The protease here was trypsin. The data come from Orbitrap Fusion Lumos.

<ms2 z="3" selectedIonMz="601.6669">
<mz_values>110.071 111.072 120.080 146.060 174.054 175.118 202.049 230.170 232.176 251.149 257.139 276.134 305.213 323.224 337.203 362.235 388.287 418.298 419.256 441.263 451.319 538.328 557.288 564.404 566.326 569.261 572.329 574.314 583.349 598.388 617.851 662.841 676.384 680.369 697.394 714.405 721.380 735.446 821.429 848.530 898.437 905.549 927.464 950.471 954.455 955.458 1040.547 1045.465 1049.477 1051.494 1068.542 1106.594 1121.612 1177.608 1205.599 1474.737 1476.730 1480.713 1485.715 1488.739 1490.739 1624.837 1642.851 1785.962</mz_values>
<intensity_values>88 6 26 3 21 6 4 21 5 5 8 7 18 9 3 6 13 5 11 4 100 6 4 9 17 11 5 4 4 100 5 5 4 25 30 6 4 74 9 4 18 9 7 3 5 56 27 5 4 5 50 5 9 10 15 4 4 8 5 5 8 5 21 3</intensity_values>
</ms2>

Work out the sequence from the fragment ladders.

Converting the precursor at m/z 601.6669 (3+) to neutral mass gives 1801.979 Da.

y ions in order from the C-terminus, measured from water plus a proton (19.018):
y1 451.319: +432.301 = K(+304.21)
y2 598.388: +147.069 = F
y3 735.446: +137.058 = H
y4 848.530: +113.084 = L/I
y5 905.549: +57.019 = G
MH+ minus the last y ion: 897.44 = residues left unassigned

b ions: N-terminus first, starting mass one proton (1.007):
b1 362.235: +361.228 = G with the terminal +304.21
b2 419.256: +57.021 = G
b3 566.326: +147.070 = F
b4 680.369: +114.043 = N
b 898.437: +218.068 = maybe A + M(+15.99), or M + S; order not shown
b 955.458: +57.021 = G
b 1068.542: +113.084 = L/I
b 1205.599: +137.057 = H
Delta mass, final b ion to full peptide (MH+ minus water): 579.38 = maybe F + K(+304.21); order not shown

From these steps alone: (+304.21)-GGFN<218.068>GLHFK(+304.21). L stands for leucine or isoleucine, which have the same mass.

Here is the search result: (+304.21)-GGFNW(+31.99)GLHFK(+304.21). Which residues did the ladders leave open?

218.068: W(+31.99), 218.069 by calculation
Total: 1801.976 Da calculated, 1801.979 Da from the precursor.

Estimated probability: 90%
Interpreted peaks:
* 110.071 = immonium H
* 120.080 = immonium F
* 251.149 = internal LH
* 305.213 = whole tag
* 362.235 = b1
* 419.256 = b2
* 451.319 = y1
* 538.328 = a3
* 566.326 = b3
* 598.388 = y2
* 680.369 = b4
* 721.380 = y9^2+
* 735.446 = y3
* 848.530 = y4
* 898.437 = b5
* 905.549 = y5
* 927.464 = a6
* 955.458 = b6
* 1040.547 = a7
* 1068.542 = b7
* 1106.594 = y6-NH3
* 1177.608 = a8
* 1205.599 = b8